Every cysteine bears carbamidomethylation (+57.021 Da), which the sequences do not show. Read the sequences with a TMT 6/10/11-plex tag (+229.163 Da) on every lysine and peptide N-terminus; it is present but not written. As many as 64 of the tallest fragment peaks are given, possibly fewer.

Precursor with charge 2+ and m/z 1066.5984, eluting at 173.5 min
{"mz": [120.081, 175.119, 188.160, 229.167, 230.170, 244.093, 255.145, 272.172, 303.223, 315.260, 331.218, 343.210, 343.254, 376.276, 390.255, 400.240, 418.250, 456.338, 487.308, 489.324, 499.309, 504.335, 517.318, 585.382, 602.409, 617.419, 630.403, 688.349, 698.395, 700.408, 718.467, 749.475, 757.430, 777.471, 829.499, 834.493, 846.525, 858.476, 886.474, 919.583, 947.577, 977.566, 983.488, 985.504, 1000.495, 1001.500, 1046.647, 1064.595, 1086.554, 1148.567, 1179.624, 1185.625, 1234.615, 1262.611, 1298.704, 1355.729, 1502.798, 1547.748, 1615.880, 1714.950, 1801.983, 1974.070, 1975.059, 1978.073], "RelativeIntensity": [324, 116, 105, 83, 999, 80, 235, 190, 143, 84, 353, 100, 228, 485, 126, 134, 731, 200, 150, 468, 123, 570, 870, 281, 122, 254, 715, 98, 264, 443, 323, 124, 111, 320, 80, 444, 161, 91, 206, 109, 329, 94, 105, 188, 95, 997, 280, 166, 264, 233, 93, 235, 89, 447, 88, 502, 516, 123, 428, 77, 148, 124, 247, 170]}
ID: TSVLFGLVTGTENQLAPR [0.99]
Mods: only the fixed ones
Precursor error: -0.8 ppm
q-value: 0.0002
Taxon: Homo sapiens
Measured neutral mass: 2131.182 Da
Residues whose order the peaks leave open: G10-E12, N13-L15
Fragment matches: 120.081: immonium F; 175.119: y1; 230.170: intact tag; 244.093: internal EN; 255.145: y2-NH3; 272.172: y2; 303.223: a1; 331.218: b1; 343.210: y3; 390.255: a2; 400.240: b2-H2O; 418.250: b2; 489.324: a3; 499.309: b3-H2O; 517.318: b3; 602.409: a4; 630.403: b4; 698.395: y6; 749.475: a5; 777.471: b5; 834.493: b6; 919.583: a7; 947.577: b7; 985.504: y9; 1046.647: b8; 1086.554: y10; 1185.625: y11; 1298.704: y12; 1355.729: y13; 1502.798: y14; 1615.880: y15; 1714.950: y16; 1801.983: y17

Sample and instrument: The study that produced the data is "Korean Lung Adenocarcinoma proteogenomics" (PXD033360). Organism(s): Homo sapiens. Peptides were generated by digestion with trypsin. Peptides were fragmented with HCD and the spectra were recorded on Q Exactive.